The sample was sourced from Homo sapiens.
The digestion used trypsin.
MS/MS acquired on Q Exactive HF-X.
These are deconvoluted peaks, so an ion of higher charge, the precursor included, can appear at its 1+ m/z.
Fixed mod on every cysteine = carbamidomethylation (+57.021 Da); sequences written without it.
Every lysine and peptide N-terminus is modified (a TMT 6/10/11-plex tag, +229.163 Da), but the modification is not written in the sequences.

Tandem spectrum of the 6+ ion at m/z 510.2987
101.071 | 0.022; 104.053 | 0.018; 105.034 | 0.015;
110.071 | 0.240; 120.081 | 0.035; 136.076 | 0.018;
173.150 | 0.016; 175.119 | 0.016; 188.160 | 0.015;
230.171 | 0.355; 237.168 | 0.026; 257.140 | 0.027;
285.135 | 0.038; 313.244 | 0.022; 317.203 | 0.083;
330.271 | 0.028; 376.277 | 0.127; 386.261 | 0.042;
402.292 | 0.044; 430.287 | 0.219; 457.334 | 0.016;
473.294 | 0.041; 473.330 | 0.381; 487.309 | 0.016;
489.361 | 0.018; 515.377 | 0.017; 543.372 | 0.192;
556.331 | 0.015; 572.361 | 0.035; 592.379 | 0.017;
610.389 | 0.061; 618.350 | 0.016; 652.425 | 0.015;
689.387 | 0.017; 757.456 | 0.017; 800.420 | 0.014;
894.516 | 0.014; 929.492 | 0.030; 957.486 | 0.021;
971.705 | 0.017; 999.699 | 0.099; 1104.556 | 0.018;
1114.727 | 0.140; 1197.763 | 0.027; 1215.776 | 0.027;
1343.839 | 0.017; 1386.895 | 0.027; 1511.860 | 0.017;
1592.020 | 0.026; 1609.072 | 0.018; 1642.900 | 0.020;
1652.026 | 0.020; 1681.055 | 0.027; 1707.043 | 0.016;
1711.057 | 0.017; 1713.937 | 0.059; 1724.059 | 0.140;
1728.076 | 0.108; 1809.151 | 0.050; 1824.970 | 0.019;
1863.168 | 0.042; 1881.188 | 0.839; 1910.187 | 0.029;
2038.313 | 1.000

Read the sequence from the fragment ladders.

Converting the precursor at m/z 510.2987 (6+) to neutral mass gives 3055.749 Da.

y-ion ladder, read starting at the C-terminus, from H2O plus a proton (19.018):
y1 376.277: +357.259 = K(+229.16)
y2 473.330: +97.053 = P
y3 610.389: +137.059 = H
y4 757.456: +147.067 = F
y5 894.516: +137.060 = H
y? 1511.860: +617.344 = residues not identified by this step
y? 1642.900: +131.040 = M
y? 1713.937: +71.037 = A
From the end of the y ladder to the whole peptide (MH+): 1342.82 = residues not identified by this step

Stepping through the b ions from the N-terminus, beginning from a proton (1.007):
b1 317.203: +316.196 = S with the terminal +229.16
b2 430.287: +113.084 = L/I
b3 543.372: +113.085 = L/I
b5 999.699: +456.327 = a mass that would fit K(+229.16) + V
b6 1114.727: +115.028 = D
b7 1215.776: +101.049 = T
b8 1343.839: +128.063 = Q

Together the steps give SLL(456.327 Da)DTQAM(617.344 Da)HFHPK, with each open stretch written as its mass. Leu and Ile weigh the same, so both are written L.

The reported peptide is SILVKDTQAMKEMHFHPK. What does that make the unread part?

- VK[TMT6plex]: calculated 456.326, observed 456.327
- K[TMT6plex]EM: calculated 617.341, observed 617.344
Whole peptide: calculated 3055.749 Da, measured 3055.749.

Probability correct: 0.99
Peak annotations:
| m/z | ion |
|---|---|
| 101.071 | Q immonium |
| 104.053 | M immonium |
| 110.071 | H immonium |
| 120.081 | F immonium |
| 230.171 | whole tag |
| 237.168 | y(2)++ |
| 317.203 | b(1)+ |
| 376.277 | y(1)+ |
| 402.292 | a(2)+ |
| 430.287 | b(2)+ |
| 473.330 | y(2)+ |
| 515.377 | a(3)+ |
| 543.372 | b(3)+ |
| 572.361 | internal-VKD |
| 592.379 | y(3)-H2O+ |
| 610.389 | y(3)+ |
| 618.350 | internal-MKE |
| 689.387 | internal-AMKE |
| 757.456 | y(4)+ |
| 894.516 | y(5)+ |
| 971.705 | a(5)+ |
| 999.699 | b(5)+ |
| 1114.727 | b(6)+ |
| 1197.763 | b(7)-H2O+ |
| 1215.776 | b(7)+ |
| 1343.839 | b(8)+ |
| 1511.860 | y(8)+ |
| 1642.900 | y(9)+ |
| 1713.937 | y(10)+ |
| 1824.970 | y(11)-NH3+ |